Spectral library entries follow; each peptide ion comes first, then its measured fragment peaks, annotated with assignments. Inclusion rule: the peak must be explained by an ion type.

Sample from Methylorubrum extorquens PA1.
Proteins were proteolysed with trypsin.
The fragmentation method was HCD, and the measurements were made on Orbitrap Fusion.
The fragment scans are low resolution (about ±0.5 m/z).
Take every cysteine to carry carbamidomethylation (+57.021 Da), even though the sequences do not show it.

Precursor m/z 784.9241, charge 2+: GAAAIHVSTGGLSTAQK
129.0 ... 24 <b2>; 200.2 ... 16 <b3>; 243.1 ... 22 <a4>
271.1 ... 28 <b4>; 356.2 ... 15 <a5>; 447.4 ... 15 <y4>
521.5 ... 39 <b6>; 561.9 ... 19 <b13(2+)>; 592.5 ... 21 <a7>
593.6 ... 100 <y12(2+)>; 620.5 ... 48 <b7>; 621.6 ... 16 <b7 iso1>
650.0 ... 24 <y13(2+)>; 685.6 ... 21 <y14(2+)>; 704.5 ... 16 <y7>
761.6 ... 15 <y8>; 949.6 ... 93 <y10>; 1048.6 ... 60 <y11>
1049.7 ... 19 <y11 iso1>; 1185.8 ... 30 <y12>
How sure: secure

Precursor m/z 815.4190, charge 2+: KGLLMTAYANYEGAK
147.1 ... 40 <y1>; 275.2 ... 44 <y3>; 299.2 ... 34 <b3>
386.4 ... 25 <y4-H2O>; 404.2 ... 21 <y4>; 412.5 ... 55 <b4>
543.5 ... 51 <b5>; 567.5 ... 23 <y5>; 644.7 ... 21 <b6>
681.5 ... 30 <y6>; 697.5 ... 17 <b7-H2O>; 715.6 ... 23 <b7>
742.8 ... 17 <b14(2+) or y14-H2O(2+)>; 752.5 ... 29 <y7>; 806.8 ... 87 <precursor-H2O(2+)>
878.6 ... 20 <b8>; 915.7 ... 48 <y8>; 949.6 ... 24 <b9>
986.7 ... 47 <y9>; 1087.6 ... 100 <y10>; 1088.6 ... 19 <y10 iso1>
1218.7 ... 94 <y11>; 1219.8 ... 21 <y11 iso1>; 1331.8 ... 34 <y12>
1484.0 ... 20 <b14>; 1502.0 ... 31 <y14>
How sure: secure

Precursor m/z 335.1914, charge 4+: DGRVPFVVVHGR
120.0 ... 76 <F immonium>; 175.1 ... 53 <y1>; 232.2 ... 40 <y2>
284.2 ... 23 <y5(2+)>; 329.2 ... 100 <b3>; 352.3 ... 19 <y3-NH3>
369.2 ... 76 <y3>; 428.3 ... 59 <b4>; 468.3 ... 93 <y4>
469.3 ... 24 <y4 iso1>; 485.3 ... 24 <b9(2+)>; 567.4 ... 71 <y5>
568.4 ... 32 <y5 iso1>
How sure: secure

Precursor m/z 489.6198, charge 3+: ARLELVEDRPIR
175.3 ... 14 <y1>; 193.3 ... 7 <y3(2+)>; 211.2 ... 11 <b2-NH3>
271.3 ... 67 <y4(2+) or y2-NH3>; 292.3 ... 8 <b5(2+)>; 328.8 ... 100 <y5(2+)>
385.3 ... 16 <y3>; 484.1 ... 29 <precursor-H2O(3+)>; 499.6 ... 18 <y8(2+)>
542.0 ... 21 <b9(2+)>; 564.1 ... 9 <y9(2+)>; 583.5 ... 28 <b5>
584.5 ... 8 <b5 iso1>; 620.4 ... 21 <y10(2+)>; 646.9 ... 27 <b11(2+)>
682.6 ... 17 <b6>; 811.7 ... 35 <b7>; 812.7 ... 9 <b7 iso1>
926.6 ... 15 <b8>; 927.6 ... 7 <b8 iso1>
How sure: secure

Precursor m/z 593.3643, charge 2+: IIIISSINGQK
129.2 ... 2 <y1-H2O>; 199.2 ... 100 <a2>; 227.1 ... 83 <b2>
314.3 ... 3 <y3-H2O>; 332.3 ... 4 <y3>; 340.2 ... 23 <b3>
446.3 ... 8 <y4>; 453.5 ... 2 <b4>; 512.5 ... 2 <a5>
559.5 ... 6 <y5>; 646.4 ... 12 <y6>; 647.5 ... 2 <y6 iso1>
715.5 ... 3 <y7-H2O>; 716.5 ... 3 <y7-NH3>; 733.5 ... 63 <y7>
734.5 ... 9 <y7 iso1>; 846.6 ... 38 <y8>; 847.6 ... 8 <y8 iso1>
942.7 ... 2 <y9-NH3>; 959.7 ... 42 <y9>; 960.7 ... 7 <y9 iso1>
1072.8 ... 2 <y10>
How sure: secure